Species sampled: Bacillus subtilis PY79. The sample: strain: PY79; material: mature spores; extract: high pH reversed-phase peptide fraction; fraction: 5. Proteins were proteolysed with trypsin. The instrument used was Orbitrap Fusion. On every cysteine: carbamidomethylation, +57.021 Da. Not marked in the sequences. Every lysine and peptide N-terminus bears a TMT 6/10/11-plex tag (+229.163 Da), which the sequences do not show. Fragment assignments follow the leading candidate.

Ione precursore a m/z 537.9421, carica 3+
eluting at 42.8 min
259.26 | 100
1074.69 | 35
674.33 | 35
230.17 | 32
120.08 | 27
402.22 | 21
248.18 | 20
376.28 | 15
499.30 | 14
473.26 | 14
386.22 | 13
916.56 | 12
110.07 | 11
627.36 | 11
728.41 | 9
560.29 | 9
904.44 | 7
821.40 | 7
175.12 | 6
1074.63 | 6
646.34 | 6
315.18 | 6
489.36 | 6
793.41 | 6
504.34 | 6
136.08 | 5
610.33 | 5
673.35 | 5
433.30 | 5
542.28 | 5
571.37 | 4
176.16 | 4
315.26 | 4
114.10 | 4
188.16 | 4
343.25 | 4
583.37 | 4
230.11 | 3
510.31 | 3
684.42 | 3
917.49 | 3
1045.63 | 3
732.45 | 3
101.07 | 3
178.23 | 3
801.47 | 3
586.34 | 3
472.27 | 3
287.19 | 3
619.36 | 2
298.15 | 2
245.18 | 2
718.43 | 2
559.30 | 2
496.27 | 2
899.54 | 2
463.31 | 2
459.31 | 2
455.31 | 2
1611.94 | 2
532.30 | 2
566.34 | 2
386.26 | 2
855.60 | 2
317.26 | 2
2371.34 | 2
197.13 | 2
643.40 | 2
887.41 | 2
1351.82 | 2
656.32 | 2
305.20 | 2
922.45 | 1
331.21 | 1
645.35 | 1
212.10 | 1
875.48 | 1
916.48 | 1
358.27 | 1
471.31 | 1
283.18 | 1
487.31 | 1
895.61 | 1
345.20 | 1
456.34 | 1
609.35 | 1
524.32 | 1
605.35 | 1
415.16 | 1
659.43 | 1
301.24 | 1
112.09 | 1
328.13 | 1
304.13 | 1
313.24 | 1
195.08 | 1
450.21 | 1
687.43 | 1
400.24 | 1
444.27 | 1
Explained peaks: {"immonium Q": 101.07, "immonium R-NH3": 112.09, "immonium F": 120.08, "y1": 175.12, "cleaved tag": 230.17, "b1": 287.19, "y3-CH4SO": 315.18, "y4-CH4SO": 386.22, "a3": 444.27, "y4": 450.21, "b3": 472.27, "y5-CH4SO": 499.30, "b4-NH3": 542.28, "b4": 559.30, "y6-CH4SO": 627.36, "a5": 645.35, "b5-NH3": 656.32, "b5": 673.35, "y6-NH3": 674.33, "y7-CH4SO": 728.41, "y8-CH4SO": 875.48, "b7-NH3": 904.44, "y8-NH3": 922.45}
Peptide: GNASNFTQLAGM(ox)R
ID confidence: 98%
Modifications: oxidation on M12
Formula: C64[13C]4H111N20[15N]O22S
Calculated monoisotopic mass: 1610.8038 Da
Matched intensity: 32%
Cleavages seen: 6 of 12
Source protein: DNA-directed RNA polymerase subunit beta' (rpoC, P37871)